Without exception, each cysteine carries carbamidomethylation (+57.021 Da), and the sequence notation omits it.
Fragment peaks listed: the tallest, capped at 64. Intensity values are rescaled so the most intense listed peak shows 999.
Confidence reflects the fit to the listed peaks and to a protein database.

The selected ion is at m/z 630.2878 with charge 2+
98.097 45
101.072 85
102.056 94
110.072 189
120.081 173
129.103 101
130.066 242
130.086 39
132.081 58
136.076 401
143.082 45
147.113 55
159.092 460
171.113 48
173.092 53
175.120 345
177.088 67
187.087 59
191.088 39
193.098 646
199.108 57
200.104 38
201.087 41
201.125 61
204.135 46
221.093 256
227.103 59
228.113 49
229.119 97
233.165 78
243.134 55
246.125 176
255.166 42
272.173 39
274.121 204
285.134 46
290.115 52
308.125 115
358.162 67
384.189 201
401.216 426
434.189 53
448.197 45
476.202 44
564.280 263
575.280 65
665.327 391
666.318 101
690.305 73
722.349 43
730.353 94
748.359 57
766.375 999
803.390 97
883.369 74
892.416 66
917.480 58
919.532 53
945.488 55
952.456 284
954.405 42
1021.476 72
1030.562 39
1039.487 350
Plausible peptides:
#1 GYSWTTYPER [99%]
Calculated monoisotopic mass: 1258.5619 Da | Error: -0.6 ppm | Explained intensity: 67% | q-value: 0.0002 | From protein: phospholipase C (plcN1, A0ABY3YUT3) | Protein positions: 208-217 | Taxon: Streptomyces rimosus | Observed mass: 1258.561 Da | Residues the ladder does not order: G1-Y2, P8-E9
Assigned peaks: y1 175.12; y3 401.22; y4 564.28; y5 665.33; y6 766.38; y7 952.46; y8 1039.49; b2 221.09; b3 308.13; y3-NH3 384.19; y6-H2O 748.36; y8-H2O 1021.48; b3-H2O 290.12; a2 193.10; PE-CO internal 199.11; PE internal 227.10; SW-CO internal 246.13; SW internal 274.12; imm(E) 102.06; imm(Y) 136.08; imm(W) 159.09

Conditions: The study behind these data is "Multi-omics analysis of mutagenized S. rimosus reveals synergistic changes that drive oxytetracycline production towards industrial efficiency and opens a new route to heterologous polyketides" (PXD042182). This sample is of Streptomyces rimosus subsp. rimosus origin. Recorded for this sample: material: cells. The peptides result from digestion with trypsin. Mass spectrometer: Q Exactive HF. Fragment peaks have been charge-reduced to 1+ wherever their charge could be determined.